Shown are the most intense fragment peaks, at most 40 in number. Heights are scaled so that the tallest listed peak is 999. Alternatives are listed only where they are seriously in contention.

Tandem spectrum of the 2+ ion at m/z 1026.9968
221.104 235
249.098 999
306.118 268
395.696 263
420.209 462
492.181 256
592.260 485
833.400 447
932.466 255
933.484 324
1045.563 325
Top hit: [Gln->pyro-Glu]-QHGGETNTSLIVLQGDGSEK - 0.90
PTMs: cyclisation to pyroglutamate on the N-terminus
Molecular formula: C85H137N25O34
Precursor mass error: +1.5 ppm
Backbone bonds with an ion: 8 of 19
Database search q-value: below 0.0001
Residues the ladder does not order: Q1-H2, G4-E5, T6-L10, L13-Q14, G15-D16, G17-K20
Matched peaks: 221.10 -> a2; 249.10 -> b2; 306.12 -> b3; 420.21 -> y4; 492.18 -> b5; 592.26 -> y6; 833.40 -> y8; 932.47 -> y9; 1045.56 -> y10

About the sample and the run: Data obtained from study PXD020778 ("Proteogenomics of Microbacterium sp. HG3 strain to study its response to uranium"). Organism(s): Microbacterium sp. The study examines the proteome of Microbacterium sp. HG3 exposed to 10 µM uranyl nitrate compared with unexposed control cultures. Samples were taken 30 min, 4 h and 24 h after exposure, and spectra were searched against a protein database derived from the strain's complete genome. Conditions of this sample: strain: HG3. Enzyme used for proteolysis: trypsin. Run on Q Exactive HF.